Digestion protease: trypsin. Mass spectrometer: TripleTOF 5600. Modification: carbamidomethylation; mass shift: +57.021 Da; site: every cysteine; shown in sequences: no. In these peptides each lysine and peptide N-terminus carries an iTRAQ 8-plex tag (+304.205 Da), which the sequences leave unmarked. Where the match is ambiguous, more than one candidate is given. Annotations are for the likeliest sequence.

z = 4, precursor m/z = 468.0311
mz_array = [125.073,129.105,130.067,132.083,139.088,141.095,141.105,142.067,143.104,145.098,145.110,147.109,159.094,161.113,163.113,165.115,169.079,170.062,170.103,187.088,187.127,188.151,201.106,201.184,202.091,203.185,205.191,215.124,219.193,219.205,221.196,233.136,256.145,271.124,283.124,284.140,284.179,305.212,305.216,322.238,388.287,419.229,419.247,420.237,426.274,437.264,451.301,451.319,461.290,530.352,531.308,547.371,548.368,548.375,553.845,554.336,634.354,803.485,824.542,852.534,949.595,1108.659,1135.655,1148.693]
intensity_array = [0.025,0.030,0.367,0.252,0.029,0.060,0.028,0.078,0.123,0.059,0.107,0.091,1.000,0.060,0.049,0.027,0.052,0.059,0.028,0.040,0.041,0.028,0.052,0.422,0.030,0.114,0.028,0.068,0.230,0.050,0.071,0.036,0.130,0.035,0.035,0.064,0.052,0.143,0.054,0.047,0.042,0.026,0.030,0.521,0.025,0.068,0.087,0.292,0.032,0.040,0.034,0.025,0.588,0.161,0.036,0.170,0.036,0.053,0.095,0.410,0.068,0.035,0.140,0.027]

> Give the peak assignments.
159.094 [imm W], 548.368 [y2], 420.237 [b1], 852.534 [b2], 451.319 [y1], 305.212 [cleaved tag], 1135.655 [b4], 256.145 [internal-PW-CO], 824.542 [a2], 949.595 [b3], 284.140 [internal-PW]

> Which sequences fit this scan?
DKPWWPK (confident)